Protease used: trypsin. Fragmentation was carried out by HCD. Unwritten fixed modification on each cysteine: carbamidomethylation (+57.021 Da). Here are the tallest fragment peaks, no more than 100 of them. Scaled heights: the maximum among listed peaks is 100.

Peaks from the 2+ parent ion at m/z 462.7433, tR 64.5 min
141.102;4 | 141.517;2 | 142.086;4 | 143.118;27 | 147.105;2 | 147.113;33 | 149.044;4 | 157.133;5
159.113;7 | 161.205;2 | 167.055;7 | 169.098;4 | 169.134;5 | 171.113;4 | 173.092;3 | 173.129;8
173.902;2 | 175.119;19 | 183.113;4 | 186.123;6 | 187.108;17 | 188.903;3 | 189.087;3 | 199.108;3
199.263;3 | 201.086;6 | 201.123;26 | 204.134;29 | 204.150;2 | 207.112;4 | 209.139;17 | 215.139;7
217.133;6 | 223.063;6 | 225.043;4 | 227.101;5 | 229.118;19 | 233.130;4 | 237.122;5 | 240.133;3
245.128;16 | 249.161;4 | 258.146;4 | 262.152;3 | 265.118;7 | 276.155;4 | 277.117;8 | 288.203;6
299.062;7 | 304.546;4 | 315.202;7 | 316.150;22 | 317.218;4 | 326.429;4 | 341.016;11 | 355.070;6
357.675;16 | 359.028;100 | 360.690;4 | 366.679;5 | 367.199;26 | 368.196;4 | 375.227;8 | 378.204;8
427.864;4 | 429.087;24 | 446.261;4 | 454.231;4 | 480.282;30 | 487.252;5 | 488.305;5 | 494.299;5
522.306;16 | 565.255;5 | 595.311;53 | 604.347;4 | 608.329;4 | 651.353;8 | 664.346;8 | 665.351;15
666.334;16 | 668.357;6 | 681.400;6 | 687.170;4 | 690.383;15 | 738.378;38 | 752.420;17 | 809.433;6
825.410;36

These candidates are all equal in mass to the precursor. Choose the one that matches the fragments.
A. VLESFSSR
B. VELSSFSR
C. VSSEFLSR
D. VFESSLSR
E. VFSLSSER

Answer: C
b and y ions matched to peaks: 3 for A, 4 for B, 6 for C, 3 for D and 2 for E.

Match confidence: 99%
Interpreted peaks:
* 175.119 = y1+
* 262.152 = y2+
* 522.306 = y4+
* 738.378 = y6+
* 825.410 = y7+
* 187.108 = b2+
* 245.128 = y2-NH3+
* 360.690 = y6-H2O++
* 169.098 = b2-H2O+
* 159.113 = a2+
* 454.231 = prec-NH3++